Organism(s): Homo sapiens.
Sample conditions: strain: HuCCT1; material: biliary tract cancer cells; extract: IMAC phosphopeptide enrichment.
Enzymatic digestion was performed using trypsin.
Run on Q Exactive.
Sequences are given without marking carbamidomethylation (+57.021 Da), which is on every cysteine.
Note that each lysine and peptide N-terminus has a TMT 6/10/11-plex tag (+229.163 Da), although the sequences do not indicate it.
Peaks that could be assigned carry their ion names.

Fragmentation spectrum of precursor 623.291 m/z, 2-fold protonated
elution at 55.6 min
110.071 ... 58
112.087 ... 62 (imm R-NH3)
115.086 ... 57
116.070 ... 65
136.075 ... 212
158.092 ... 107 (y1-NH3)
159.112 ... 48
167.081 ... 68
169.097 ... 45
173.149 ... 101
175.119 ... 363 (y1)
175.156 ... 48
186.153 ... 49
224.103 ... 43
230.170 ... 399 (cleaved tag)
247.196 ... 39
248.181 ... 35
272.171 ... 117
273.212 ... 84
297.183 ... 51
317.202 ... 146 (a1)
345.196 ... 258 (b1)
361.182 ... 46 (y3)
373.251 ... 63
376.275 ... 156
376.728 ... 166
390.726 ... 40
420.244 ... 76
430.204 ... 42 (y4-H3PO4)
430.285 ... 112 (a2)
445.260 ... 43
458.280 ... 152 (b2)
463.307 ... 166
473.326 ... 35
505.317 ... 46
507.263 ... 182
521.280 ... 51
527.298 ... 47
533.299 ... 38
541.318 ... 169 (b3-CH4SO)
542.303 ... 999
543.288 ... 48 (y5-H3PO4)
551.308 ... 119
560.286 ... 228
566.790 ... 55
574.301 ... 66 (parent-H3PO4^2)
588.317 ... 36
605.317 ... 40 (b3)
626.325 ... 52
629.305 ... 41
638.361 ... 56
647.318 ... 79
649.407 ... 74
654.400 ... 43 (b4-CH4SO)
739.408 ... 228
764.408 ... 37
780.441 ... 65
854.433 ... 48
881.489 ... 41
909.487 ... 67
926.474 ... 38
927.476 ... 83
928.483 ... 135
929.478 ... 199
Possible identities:
1. DLM(+15.99)LS(+79.97)GER: confident
Chemical formula: C45[13C]4H86N12[15N]O20PS
Share of listed intensity explained: 29%
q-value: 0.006
Protein match: Breast cancer type 1 susceptibility protein (BRCA1, P38398)
Residues: 749-756
Neutral mass: 1244.567 Da
Residues whose order the peaks leave open: L4-S5, G6-E7